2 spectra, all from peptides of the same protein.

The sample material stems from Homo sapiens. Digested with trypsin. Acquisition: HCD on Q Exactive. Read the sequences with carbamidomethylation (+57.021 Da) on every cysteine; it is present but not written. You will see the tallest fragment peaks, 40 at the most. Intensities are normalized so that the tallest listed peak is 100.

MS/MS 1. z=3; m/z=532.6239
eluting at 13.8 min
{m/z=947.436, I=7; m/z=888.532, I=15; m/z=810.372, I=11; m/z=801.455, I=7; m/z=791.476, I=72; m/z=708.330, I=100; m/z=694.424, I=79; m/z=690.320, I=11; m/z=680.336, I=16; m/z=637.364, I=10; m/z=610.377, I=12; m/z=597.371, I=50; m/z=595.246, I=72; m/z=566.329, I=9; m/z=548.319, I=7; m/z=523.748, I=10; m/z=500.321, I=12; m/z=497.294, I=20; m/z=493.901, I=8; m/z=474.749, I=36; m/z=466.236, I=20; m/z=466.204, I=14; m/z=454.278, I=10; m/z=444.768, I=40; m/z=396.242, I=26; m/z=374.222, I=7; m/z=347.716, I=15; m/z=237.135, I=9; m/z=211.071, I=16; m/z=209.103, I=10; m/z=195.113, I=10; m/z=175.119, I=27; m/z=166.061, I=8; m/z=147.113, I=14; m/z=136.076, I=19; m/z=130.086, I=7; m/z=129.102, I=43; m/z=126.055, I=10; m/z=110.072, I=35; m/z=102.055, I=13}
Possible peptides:
  HAQEELPPPPPQKK (prob. 0.99)
Ion assignments:
147.113,y1 +K
500.321,y4 +PQK
597.371,y5 +P
694.424,y6 +P
347.716,y6^2+
791.476,y7 +P
396.242,y7^2+
888.532,y8 +P
444.768,y8^2+
209.103,b2 +HA
466.204,b4 +QE
595.246,b5 +E
708.330,b6 +L
129.102,y1-18
130.086,y1-17
690.320,b6-18
680.336,a6
195.113,int. PP
548.319,int. PPPQK
102.055,immonium E
110.072,immonium H

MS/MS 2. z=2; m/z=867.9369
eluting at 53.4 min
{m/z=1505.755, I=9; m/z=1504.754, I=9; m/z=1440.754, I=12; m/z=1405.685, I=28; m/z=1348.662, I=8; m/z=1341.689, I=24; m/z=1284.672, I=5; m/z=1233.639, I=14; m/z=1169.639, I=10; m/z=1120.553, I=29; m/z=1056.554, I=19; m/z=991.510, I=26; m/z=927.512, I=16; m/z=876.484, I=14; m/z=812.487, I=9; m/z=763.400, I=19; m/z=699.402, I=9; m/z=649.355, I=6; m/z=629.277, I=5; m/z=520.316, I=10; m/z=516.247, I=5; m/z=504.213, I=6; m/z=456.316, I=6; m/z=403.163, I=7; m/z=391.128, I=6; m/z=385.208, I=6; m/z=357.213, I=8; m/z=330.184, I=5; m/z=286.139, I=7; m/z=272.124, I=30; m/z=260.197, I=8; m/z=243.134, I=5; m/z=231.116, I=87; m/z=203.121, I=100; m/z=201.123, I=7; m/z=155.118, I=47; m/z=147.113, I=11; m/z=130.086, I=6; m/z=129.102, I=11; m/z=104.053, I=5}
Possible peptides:
  VMVGDLEDINEM[Oxidation]IIK (prob. 0.99)
Ion assignments:
147.113,y1 +K
260.197,y2 +I
520.316,y4 +M[Oxidation]I
649.355,y5 +E
763.400,y6 +N
876.484,y7 +I
991.510,y8 +D
1120.553,y9 +E
1233.639,y10 +L
1348.662,y11 +D
1405.685,y12 +G
1504.754,y13 +V
231.116,b2 +VM
330.184,b3 +V
129.102,y1-18
130.086,y1-17
456.316,y4-64
699.402,y6-64
812.487,y7-64
927.512,y8-64
1056.554,y9-64
1169.639,y10-64
1284.672,y11-64
1341.689,y12-64
1440.754,y13-64
203.121,a2
243.134,int. LE
272.124,int. VGD
286.139,int. GDL
385.208,int. VGDL
391.128,int. NEM[Oxidation]
403.163,int. MVGD
504.213,int. INEM[Oxidation]
104.053,immonium M
1505.755,y13 iso1

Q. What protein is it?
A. Dystrophin (DMD, P11532).